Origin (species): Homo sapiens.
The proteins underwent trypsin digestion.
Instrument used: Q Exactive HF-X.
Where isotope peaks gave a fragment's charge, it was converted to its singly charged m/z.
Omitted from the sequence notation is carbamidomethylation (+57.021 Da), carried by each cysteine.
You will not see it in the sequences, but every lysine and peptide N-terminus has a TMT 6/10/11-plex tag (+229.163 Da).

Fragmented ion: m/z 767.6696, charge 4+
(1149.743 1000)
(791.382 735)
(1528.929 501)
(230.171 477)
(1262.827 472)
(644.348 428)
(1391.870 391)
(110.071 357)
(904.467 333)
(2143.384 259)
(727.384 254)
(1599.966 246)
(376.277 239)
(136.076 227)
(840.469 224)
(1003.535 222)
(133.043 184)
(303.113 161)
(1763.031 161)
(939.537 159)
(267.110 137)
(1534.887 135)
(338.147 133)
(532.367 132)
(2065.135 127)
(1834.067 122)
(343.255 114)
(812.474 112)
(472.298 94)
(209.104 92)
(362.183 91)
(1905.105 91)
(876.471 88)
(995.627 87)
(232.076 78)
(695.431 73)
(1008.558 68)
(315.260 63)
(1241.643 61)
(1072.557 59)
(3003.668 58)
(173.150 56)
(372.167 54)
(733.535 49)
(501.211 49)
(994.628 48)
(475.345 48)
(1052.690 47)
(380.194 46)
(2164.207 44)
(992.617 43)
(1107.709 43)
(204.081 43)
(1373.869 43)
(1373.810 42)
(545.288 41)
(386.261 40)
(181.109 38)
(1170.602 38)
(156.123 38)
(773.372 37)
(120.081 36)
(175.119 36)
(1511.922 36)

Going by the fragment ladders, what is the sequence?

The precursor sits at m/z 767.6696 with charge 4+, so the neutral mass is 3066.649 Da.

y-ion series, C-terminus onward, starting at 19.018 (water plus a proton):
y1 376.277: +357.259 = K(+229.16)
y2 475.345: +99.068 = V
y3 532.367: +57.022 = G
y4 695.431: +163.064 = Y
y5 1052.690: +357.259 = K(+229.16)
y6 1149.743: +97.053 = P
y7 1262.827: +113.084 = L/I
y8 1391.870: +129.043 = E
y9 1528.929: +137.059 = H
y10 1599.966: +71.037 = A
y11 1763.031: +163.065 = Y
y12 1834.067: +71.036 = A
y13 1905.105: +71.038 = A
y14 2065.135: +160.030 = C(+57.02)
y15 2164.207: +99.072 = V
From the final y ion to the whole peptide (MH+): 903.45 = an open gap

b ladder as read from the N-terminus, with a proton (1.007) as the base:
b1 343.255: +342.248 = L/I with the terminal +229.16
b2 472.298: +129.043 = E
b4 644.348: +172.050 = a gap consistent with D + G
b5 791.382: +147.034 = M(+15.99)
b6 904.467: +113.085 = L/I
b7 1003.535: +99.068 = V

Result: LE[172.050 Da]M[Oxidation]LVCAAYAHELPKYGVK, incomplete where a mass is shown. L is written for L/I.

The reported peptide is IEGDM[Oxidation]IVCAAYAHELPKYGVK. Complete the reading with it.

GD accounts for the 172.050 gap (calc. 172.048).
The whole peptide comes to 3066.649 Da, against 3066.649 measured.

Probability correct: 99%
Explained peaks:
| m/z | ion |
|---|---|
| 110.071 | immonium H |
| 133.043 | immonium C(cam) |
| 136.076 | immonium Y |
| 181.109 | int AH-CO |
| 204.081 | int CA-CO |
| 209.104 | int AH |
| 230.171 | cleaved tag |
| 232.076 | int CA |
| 267.110 | int HE |
| 303.113 | int CAA |
| 315.260 | a1 |
| 338.147 | int AHE |
| 343.255 | b1 |
| 362.183 | int HEL-H2O |
| 372.167 | int YAH |
| 376.277 | y1 |
| 380.194 | int HEL |
| 472.298 | b2 |
| 475.345 | y2 |
| 501.211 | int YAHE |
| 532.367 | y3 |
| 644.348 | b4 |
| 695.431 | y4 |
| 727.384 | b5-CH4SO |
| 773.372 | b5-H2O |
| 791.382 | b5 |
| 840.469 | b6-CH4SO |
| 876.471 | a6 |
| 904.467 | b6 |
| 939.537 | b7-CH4SO |
| 1003.535 | b7 |
| 1052.690 | y5 |
| 1149.743 | y6 |
| 1170.602 | b9-CH4SO |
| 1241.643 | b10-CH4SO |
| 1262.827 | y7 |
| 1373.869 | y8-H2O |
| 1391.870 | y8 |
| 1528.929 | y9 |
| 1599.966 | y10 |
| 1763.031 | y11 |
| 1834.067 | y12 |
| 1905.105 | y13 |
| 2065.135 | y14 |
| 2164.207 | y15 |